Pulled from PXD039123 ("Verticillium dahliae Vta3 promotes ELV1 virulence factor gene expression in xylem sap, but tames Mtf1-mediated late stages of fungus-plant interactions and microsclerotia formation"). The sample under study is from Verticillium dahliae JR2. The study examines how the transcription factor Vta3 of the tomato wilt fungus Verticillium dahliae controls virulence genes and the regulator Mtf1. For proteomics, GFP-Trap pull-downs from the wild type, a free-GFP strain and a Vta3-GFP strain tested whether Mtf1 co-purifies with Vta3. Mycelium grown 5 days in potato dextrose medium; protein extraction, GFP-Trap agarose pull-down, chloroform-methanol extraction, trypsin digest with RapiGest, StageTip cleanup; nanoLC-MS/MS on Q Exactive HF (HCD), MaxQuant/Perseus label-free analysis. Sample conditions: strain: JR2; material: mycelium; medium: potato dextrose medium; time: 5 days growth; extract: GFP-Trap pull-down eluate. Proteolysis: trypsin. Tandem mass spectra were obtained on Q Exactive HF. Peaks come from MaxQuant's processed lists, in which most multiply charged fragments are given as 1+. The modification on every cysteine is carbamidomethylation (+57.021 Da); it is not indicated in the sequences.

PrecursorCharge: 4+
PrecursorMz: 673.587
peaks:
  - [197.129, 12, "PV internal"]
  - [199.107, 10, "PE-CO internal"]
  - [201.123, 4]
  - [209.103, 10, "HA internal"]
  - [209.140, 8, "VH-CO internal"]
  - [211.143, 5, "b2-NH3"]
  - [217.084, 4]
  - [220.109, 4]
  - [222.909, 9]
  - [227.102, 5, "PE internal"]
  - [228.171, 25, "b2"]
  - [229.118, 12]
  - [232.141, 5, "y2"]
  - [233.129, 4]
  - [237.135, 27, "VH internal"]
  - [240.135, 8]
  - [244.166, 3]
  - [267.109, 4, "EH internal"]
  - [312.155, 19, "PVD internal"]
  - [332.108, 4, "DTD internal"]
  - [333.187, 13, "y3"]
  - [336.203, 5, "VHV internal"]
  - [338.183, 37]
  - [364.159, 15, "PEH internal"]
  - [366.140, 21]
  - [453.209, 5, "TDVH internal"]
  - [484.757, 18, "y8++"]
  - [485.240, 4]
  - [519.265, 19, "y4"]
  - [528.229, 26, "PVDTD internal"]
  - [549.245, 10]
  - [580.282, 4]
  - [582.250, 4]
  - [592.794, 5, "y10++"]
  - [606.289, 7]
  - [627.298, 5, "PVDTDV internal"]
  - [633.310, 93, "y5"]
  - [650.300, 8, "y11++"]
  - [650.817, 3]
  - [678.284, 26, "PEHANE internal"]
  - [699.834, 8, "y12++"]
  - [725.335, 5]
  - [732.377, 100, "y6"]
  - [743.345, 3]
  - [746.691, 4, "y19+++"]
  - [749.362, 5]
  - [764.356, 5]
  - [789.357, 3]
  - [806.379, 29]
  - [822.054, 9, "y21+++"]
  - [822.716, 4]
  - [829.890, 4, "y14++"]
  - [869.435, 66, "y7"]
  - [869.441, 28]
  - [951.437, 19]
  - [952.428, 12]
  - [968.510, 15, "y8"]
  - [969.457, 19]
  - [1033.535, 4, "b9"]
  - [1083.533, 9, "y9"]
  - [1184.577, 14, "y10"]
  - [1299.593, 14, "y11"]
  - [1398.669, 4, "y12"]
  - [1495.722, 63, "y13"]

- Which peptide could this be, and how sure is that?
  VKPEHANEKYPVDTDVHVNWTGR [99%]

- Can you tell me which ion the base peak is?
  You are looking at y6 at m/z 732.377, which corresponds to the last 6 residues (VNWTGR), charge 1+.